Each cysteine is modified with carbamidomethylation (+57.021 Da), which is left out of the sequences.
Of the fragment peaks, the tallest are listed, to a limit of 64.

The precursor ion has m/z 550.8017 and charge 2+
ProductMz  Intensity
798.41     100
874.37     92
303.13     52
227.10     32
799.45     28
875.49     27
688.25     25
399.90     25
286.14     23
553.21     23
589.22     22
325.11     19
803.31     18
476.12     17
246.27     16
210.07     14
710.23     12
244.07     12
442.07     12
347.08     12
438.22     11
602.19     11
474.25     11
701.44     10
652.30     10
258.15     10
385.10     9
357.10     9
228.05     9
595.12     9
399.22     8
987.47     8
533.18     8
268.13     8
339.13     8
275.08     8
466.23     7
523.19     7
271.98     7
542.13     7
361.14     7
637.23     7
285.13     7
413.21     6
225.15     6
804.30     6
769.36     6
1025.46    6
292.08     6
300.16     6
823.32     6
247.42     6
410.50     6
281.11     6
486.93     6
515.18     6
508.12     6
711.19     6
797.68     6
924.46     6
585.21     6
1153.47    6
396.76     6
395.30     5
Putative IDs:
* LIADVIEGDR (0.99)
Precursor mass error: +1.4 ppm; Backbone bonds with an ion: 7 of 9; Taxon: Bacillus subtilis; Residues whose order the peaks leave open: G8-R10
Fragment annotation:
* 210.07 = b2-NH3
* 227.10 = b2
* 271.98 = y2-H2O
* 281.11 = b3-NH3
* 286.14 = y5-H2O++
* 347.08 = y3
* 385.10 = a4
* 395.30 = b4-H2O
* 413.21 = b4
* 476.12 = y4
* 589.22 = y5
* 688.25 = y6
* 803.31 = y7
* 804.30 = y7 isotope
* 874.37 = y8
* 875.49 = y8 isotope
* 987.47 = y9

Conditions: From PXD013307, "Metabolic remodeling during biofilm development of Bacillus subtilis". Organism: Bacillus subtilis subsp. subtilis NCIB 3610 = ATCC 6051 = DSM 10. The sample: strain: NCIB 3610; material: pellicle biofilm cells; time: 32 h. The digesting enzyme was trypsin. Fragment ions were generated by HCD. Expect fragment mass errors of up to 0.5 m/z.